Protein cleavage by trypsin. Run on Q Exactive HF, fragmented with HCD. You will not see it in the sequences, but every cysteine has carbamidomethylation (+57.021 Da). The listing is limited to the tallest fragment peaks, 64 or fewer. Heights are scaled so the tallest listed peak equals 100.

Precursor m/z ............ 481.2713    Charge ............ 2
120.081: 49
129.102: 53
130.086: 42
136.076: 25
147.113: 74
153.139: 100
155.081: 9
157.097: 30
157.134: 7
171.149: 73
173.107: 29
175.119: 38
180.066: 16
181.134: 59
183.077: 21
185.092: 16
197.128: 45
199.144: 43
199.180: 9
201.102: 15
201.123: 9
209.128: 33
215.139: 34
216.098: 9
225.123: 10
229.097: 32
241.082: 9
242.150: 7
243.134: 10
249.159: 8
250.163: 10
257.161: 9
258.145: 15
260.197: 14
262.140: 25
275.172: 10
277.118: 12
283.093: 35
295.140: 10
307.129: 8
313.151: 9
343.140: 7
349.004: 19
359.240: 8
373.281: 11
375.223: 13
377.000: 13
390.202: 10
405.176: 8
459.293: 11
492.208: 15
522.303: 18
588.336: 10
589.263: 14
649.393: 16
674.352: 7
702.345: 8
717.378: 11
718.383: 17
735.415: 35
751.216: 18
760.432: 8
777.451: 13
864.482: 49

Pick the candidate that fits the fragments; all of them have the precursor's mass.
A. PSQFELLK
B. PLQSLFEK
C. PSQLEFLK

A, that is, PSQFELLK. Matched fragment ions of the b and y series: 10 for A, 2 for B and 8 for C.

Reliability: confident
Fragment annotation:
| m/z | ion |
|---|---|
| 147.113 | y(1) |
| 260.197 | y(2) |
| 373.281 | y(3) |
| 649.393 | y(5) |
| 777.451 | y(6) |
| 864.482 | y(7) |
| 185.092 | b(2) |
| 313.151 | b(3) |
| 589.263 | b(5) |
| 702.345 | b(6) |
| 129.102 | y(1)-H2O |
| 130.086 | y(1)-NH3 |
| 295.140 | b(3)-H2O |
| 157.097 | a(2) |
| 674.352 | a(6) |
| 390.202 | internal-FEL |
| 405.176 | internal-QFE |
| 492.208 | internal-SQFE |
| 120.081 | imm. F |